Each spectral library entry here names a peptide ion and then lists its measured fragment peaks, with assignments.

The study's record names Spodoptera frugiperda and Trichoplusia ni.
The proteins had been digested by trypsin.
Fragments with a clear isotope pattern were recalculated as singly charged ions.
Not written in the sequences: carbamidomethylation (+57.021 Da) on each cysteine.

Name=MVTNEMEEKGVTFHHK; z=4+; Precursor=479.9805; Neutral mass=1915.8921
Mass I(rel) Annotation
120.080 11 imm(F)
129.067 9
129.102 18 y(1)-H2O
136.076 11
147.113 31 y(1)
147.396 30
147.418 34
147.432 8
158.100 38
175.119 8
185.164 11
201.123 9 internal-VT
203.122 100 a(2)
216.098 14 internal-TN
229.115 9
231.118 13 b(2)
235.119 47
236.648 10
284.173 28 y(2)
289.086 8
345.142 13 internal-TNE
352.028 10
535.284 11
568.293 11 y(4)
597.310 14 y(10)-H2O++
599.797 11
605.795 11
606.309 11 y(10)++
663.310 11
663.800 12
669.348 14 y(5)
671.833 13 y(11)++
672.328 14
732.355 12
736.355 17 y(12)++
776.382 11
793.880 12
825.436 33 y(7)
826.422 9
1794.914 10
Estimated probability: 99%

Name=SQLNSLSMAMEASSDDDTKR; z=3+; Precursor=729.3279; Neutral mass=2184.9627
Mass I(rel) Annotation
129.102 8
136.076 11
147.113 6
175.120 9 y(1)
178.207 7
178.240 10
181.061 22
199.071 9 b(2)-NH3
201.124 7 internal-SL
216.098 100 b(2)
228.134 11 internal-LN
290.117 8 internal-SMA
298.141 5
315.167 10 internal-LNS
329.181 6 b(3)
403.204 5 internal-LSMA
404.260 8 y(3)
434.205 12
519.291 9 y(4)
548.680 5
634.316 20 y(5)
686.379 18
712.355 7 b(7)-H2O
749.347 8 y(6)
817.394 15
836.372 19 y(7)
872.381 6 y(16)++
923.410 88 y(8)
985.941 9 y(18)++
994.444 94 y(9)
996.460 8
1123.493 45 y(10)
1124.476 33
1254.523 75 y(11)
1325.559 60 y(12)
1456.604 10 y(13)
1457.630 8
1543.641 25 y(14)
1544.611 19
1857.804 16 y(17)
Estimated probability: 99%